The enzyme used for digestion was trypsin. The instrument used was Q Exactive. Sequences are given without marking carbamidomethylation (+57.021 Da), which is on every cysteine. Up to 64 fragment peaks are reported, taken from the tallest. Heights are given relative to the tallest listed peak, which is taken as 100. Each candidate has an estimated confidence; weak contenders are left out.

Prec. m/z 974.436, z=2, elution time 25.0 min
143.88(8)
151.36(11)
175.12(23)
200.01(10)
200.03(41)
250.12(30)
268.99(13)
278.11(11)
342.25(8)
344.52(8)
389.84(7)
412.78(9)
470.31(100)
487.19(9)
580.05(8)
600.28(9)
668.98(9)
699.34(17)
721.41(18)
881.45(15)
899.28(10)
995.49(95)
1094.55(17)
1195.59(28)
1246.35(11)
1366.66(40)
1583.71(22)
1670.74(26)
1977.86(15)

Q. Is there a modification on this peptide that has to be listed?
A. No, none to report.

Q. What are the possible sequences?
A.
1) NYSGCGNTVNCNHPVVR 99%

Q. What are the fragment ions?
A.
175.12  y1
470.31  y4
721.41  y6
881.45  y7
995.49  y8
1094.55  y9
1195.59  y10
1366.66  y12
1583.71  y14
1670.74  y15
278.11  b2
250.12  a2